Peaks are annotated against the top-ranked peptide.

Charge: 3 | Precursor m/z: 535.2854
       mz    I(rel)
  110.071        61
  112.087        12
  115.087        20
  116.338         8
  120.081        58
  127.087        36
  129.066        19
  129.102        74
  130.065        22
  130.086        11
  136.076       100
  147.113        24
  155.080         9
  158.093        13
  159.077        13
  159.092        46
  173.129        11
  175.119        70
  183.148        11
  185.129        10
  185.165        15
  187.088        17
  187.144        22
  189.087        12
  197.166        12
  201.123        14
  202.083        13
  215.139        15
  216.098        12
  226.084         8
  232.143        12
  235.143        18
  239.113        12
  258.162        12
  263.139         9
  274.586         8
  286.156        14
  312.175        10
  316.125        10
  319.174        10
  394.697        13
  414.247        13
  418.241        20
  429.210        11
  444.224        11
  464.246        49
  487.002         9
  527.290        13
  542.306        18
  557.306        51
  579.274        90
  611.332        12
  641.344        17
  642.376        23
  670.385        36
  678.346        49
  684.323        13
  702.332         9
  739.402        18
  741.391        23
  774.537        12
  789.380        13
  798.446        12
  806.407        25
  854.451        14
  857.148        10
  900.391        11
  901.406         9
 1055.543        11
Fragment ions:
175.119 → y1
464.246 → y4
579.274 → y5
678.346 → y6
806.407 → y7
158.093 → b2^2+
444.224 → b3
557.306 → b4
670.385 → b5
798.446 → b6
789.380 → y7-NH3
394.697 → y7-H2O^2+
429.210 → internal-WEL
112.087 → immonium R-NH3
159.092 → immonium W
Candidates, best first:
* KWELLQQVDTSTR (99%)
Molecular formula: C70H114N20O23
Calculated monoisotopic mass: 1602.8366 Da
Intensity explained: 33%
Protein: Keratin, type II cytoskeletal 1 (KRT1, P04264)
Residues: 211-223
Protein's organism: Homo sapiens
Precursor neutral mass: 1602.834 Da
Specificity: one end was not made by the enzyme

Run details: Origin (species): Homo sapiens. Conditions of this sample: material: urine; method: Orbitrap Exploris 480, FAIMS 3 compensation voltages, 180 min gradient. Digested with trypsin. The fragments were produced by HCD.